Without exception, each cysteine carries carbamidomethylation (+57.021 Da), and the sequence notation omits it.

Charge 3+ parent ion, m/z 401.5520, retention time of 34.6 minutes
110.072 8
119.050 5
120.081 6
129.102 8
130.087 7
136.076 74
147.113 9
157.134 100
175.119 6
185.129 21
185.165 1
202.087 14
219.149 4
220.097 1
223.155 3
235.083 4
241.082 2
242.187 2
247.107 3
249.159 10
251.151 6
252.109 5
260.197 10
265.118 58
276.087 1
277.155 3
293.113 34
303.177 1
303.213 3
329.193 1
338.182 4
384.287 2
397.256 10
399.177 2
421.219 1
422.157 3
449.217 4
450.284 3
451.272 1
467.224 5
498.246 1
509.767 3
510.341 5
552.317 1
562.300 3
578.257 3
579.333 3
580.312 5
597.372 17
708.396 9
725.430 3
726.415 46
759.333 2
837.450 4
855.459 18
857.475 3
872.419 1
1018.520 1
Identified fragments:
y1 +K: 147.113
y2 +I: 260.197
y3 +H: 397.256
y4 +L: 510.341
y5 +S: 597.372
y6 +Q[Deamidated]: 726.415
y7 +E: 855.459
y8 +Y: 1018.520
y8^2: 509.767
b2 +AL: 185.129
y1-H2O: 129.102
y1-NH3: 130.087
y2-H2O: 242.187
y7-H2O: 837.450
a2: 157.134
internal LH-CO: 223.155
internal LY-CO: 249.159
internal LH: 251.151
internal YE-CO: 265.118
internal LY: 277.155
internal YE: 293.113
internal SLH: 338.182
internal YEQ[Deamidated]: 422.157
internal Q[Deamidated]SLH: 467.224
Imm-H: 110.072
Imm-Y: 136.076
Shortlist:
1. ALYEQ[Deamidated]SLHIK - 99%
PTMs: deamidation on Q5
Molecular formula: C55H87N13O17
Error: -0.1 ppm
Matched intensity: 82%
Cleavages seen: 8 of 9
Protein match: COP9 signalosome complex subunit 2 (COPS2, P61201)
Location: 216-225
Precursor neutral mass: 1201.634 Da
Order taken from the database: A1-L2

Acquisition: Species: Homo sapiens. The protease here was trypsin. Fragmentation = HCD.